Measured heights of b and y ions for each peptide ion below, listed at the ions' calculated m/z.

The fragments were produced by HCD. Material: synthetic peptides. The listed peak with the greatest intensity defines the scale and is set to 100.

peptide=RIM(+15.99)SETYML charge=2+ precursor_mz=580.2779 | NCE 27
132.102	15	y1
263.142	24	y2
367.679	3	b6 2+
417.228	2	b3
426.206	4	y3
449.210	2	b7 2+
633.302	6	b5
734.350	30	b6
897.413	100	b7
1028.454	31	b8

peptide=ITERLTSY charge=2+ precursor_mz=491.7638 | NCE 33
182.081	32	y1
215.139	8	b2
269.113	19	y2
370.161	3	y3
500.283	11	b4
613.367	4	b5
639.346	9	y5
714.414	14	b6
768.389	48	y6
801.446	13	b7
869.436	100	y7

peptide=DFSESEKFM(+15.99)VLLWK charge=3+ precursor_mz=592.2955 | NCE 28
147.113	7	y1
263.103	22	b2
333.192	10	y2
350.135	4	b3
446.276	6	y3
476.770	2	y7 2+
540.817	6	y8 2+
559.360	3	y4
605.339	3	y9 2+
648.855	36	y10 2+
658.429	3	y5
713.376	20	y11 2+
756.892	100	y12 2+
805.464	2	y6
952.532	5	y7
1080.627	1	y8